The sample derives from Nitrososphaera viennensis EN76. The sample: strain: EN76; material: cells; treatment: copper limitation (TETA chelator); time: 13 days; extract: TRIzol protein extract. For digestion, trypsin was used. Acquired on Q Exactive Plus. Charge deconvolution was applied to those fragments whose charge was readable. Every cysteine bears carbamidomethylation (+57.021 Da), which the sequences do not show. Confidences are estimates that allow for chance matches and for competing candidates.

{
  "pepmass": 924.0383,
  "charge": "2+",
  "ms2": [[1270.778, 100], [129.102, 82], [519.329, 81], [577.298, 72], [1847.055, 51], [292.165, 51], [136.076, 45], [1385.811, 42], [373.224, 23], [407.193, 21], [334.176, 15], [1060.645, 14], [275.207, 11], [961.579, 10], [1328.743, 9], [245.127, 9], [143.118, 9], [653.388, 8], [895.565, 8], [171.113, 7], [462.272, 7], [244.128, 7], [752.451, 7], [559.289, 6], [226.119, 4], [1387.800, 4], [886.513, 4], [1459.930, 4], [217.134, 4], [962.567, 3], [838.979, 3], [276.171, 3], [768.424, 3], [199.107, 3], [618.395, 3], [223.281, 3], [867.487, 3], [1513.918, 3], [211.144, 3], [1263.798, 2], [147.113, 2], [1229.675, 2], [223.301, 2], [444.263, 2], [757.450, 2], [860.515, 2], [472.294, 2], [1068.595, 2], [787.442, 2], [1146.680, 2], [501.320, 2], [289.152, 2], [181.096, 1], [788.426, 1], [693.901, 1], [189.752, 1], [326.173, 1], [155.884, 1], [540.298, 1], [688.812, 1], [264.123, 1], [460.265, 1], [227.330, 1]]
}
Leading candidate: GIYKDPIVTEIVPFKK, 99%
PTMs: none
Calculated mass: 1846.0604 Da
Cleavages seen: 11 of 15
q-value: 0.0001
Organism: Nitrososphaera viennensis
Observed mass: 1846.062 Da
Residues whose order the peaks leave open: G1-I2, P6-I7, E10-I11, P13-F14
Annotated peaks: 1270.778 = y11, 129.102 = y1-18, 519.329 = y4, 577.298 = b5, 1847.055 = parent, 292.165 = internal YK, 136.076 = Y immonium, 1385.811 = y12, 373.224 = internal PFK, 407.193 = internal YKD, 334.176 = b3, 1060.645 = y9, 275.207 = y2, 961.579 = y8, 1328.743 = b12, 245.127 = internal PF, 143.118 = a2, 653.388 = internal PIVTEI, 171.113 = b2, 462.272 = b4, 244.128 = internal KD, 559.289 = b5-18, 886.513 = b8, 217.134 = internal PF-28, 838.979 = y14^2, 276.171 = internal FK, 618.395 = y5, 1513.918 = y13, 211.144 = internal PI, 147.113 = y1, 1229.675 = b11, 444.263 = b4-18, 757.450 = y13^2, 860.515 = y7, 472.294 = internal VPFK, 787.442 = b7, 501.320 = y4-18, 326.173 = internal DPI